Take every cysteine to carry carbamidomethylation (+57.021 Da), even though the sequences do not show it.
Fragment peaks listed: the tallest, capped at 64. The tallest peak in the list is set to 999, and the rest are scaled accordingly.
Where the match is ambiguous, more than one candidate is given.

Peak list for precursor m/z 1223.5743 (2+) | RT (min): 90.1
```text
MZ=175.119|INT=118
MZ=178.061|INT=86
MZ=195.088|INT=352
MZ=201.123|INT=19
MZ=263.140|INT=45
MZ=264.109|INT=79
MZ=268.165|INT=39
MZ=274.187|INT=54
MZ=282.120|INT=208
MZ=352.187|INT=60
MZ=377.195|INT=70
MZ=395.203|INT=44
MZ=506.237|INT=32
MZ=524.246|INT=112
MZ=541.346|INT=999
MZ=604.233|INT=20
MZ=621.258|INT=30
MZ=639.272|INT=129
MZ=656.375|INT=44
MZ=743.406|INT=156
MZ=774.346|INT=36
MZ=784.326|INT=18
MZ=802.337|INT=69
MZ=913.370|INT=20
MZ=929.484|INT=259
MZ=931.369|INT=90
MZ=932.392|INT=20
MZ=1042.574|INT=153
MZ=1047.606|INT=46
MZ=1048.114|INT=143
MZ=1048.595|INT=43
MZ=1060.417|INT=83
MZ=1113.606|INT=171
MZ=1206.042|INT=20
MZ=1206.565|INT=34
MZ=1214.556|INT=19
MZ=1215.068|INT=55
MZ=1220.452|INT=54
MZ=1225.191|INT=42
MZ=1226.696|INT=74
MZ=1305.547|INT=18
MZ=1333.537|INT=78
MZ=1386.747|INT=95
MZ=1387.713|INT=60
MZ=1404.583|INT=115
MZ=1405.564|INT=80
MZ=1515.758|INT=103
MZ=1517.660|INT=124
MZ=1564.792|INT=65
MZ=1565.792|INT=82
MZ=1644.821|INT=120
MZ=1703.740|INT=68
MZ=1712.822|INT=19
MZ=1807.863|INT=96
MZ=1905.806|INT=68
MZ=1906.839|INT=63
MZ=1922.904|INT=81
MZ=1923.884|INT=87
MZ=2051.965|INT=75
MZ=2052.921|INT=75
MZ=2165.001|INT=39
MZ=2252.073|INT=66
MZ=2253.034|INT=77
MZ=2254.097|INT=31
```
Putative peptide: GHSLEDYEECLALWSDPAVVR, 99%
Modified residues: only the fixed ones | Molecular formula: C107H160N28O36S | Mass error: +2.8 ppm | Explained intensity: 80% | Cleavages seen: 17 of 20 | Protein match: Acetyltransferase, GNAT family (MXAN_5306, Q1D1L6) | Location: 18-38 | Measured neutral mass: 2445.134 Da | Stretches of unproven order: G1-H2, P17-V19
Peak assignments:
541.346,y5
195.088,b2
929.484,y8
282.120,b3
1113.606,y10
743.406,y7
1042.574,y9
639.272,b6
1517.660,b13
1644.821,y14
175.119,y1
1404.583,b12
524.246,b5
1515.758,y13
1807.863,y15
1386.747,y12
931.369,b8
1060.417,b9
1922.904,y16
264.109,b3-H2O
1333.537,b11
2051.965,y17
1226.696,y11
377.195,b4-H2O
802.337,b7
1905.806,b16
1703.740,b14
2252.073,y19
1215.068,prec-NH3^2
274.187,y2
1220.452,b10
656.375,y6
395.203,b4
268.165,int(PAV)
2165.001,y18
774.346,a7
506.237,b5-H2O
621.258,b6-H2O
913.370,b8-H2O
201.123,int(SL)
1214.556,prec-H2O^2
784.326,b7-H2O
1305.547,a11

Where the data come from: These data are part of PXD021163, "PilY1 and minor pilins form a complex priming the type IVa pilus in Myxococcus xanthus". Organism: Myxococcus xanthus DK 1622. Conditions of this sample: strain: DK1622 derivative. The digestion used trypsin. These spectra were measured on Q Exactive.